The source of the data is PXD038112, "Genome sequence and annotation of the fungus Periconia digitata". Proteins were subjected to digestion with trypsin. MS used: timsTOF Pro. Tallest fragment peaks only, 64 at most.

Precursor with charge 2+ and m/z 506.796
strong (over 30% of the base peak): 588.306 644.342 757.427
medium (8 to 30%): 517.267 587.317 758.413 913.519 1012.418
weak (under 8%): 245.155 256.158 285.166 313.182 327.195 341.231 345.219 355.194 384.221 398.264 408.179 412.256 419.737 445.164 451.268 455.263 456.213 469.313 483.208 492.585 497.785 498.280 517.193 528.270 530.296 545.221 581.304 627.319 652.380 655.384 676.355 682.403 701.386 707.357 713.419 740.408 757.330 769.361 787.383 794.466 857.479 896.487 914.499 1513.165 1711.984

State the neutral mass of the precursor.
Using (m/z − 1.00728) × 2, the mass is 1011.577 Da.

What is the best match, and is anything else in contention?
{"VGVLGGGQLGR": "99%"}

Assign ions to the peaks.
644.342 -> y7; 757.427 -> y8; 913.519 -> y10; 587.317 -> y6; 498.280 -> prec-NH3^2; 740.408 -> y8-NH3; 530.296 -> y5; 256.158 -> b3; 896.487 -> y10-NH3; 627.319 -> y7-NH3; 497.785 -> prec-H2O^2; 345.219 -> y3